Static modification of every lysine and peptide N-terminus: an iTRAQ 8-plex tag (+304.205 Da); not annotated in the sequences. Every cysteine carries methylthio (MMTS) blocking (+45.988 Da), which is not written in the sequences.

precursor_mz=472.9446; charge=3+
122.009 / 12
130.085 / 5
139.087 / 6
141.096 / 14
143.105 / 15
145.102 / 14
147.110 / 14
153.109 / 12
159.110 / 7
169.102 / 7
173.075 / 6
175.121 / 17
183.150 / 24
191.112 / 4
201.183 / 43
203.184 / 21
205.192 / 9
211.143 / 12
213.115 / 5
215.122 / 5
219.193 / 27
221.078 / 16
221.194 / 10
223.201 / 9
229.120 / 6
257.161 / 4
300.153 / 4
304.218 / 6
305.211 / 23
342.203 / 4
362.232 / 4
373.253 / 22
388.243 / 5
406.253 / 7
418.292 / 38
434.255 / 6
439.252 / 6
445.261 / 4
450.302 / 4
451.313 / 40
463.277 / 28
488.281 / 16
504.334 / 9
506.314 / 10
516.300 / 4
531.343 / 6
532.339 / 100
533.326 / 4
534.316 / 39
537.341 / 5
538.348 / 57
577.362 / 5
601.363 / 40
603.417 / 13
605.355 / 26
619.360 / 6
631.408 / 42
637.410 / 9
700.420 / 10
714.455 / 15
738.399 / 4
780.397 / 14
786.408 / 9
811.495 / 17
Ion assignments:
- 451.313: y1
- 538.348: y2
- 637.410: y3
- 786.408: y4
- 418.292: b1
- 532.339: b2
- 631.408: b3
- 780.397: b4
- 504.334: a2
- 603.417: a3
- 305.211: intact tag
Match: LNVCVSK, very high
Modified residues: only the fixed ones
Formula: C47[13C]14H109N15[15N]2O16S2
Bond coverage: 6 of 6
Neutral mass: 1415.812 Da
Order taken from the database: none

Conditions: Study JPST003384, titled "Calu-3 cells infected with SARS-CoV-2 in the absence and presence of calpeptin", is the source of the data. The sample material stems from Homo sapiens. Sample conditions: strain: Calu-3; material: cells. The peptides come from proteins digested with trypsin. Acquisition was done on TripleTOF 5600.